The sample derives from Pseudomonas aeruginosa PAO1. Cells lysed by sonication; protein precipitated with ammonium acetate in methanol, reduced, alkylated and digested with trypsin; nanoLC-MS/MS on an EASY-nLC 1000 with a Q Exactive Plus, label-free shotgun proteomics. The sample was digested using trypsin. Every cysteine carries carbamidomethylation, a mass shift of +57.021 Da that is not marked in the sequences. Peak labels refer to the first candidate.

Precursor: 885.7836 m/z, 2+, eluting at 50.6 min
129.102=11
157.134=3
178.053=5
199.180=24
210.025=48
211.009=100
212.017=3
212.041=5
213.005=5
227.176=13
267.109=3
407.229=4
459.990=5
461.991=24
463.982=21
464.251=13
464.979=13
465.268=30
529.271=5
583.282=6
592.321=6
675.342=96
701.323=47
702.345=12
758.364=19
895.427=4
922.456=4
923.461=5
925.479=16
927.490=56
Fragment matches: no ion series assigned
Suggested sequence: none found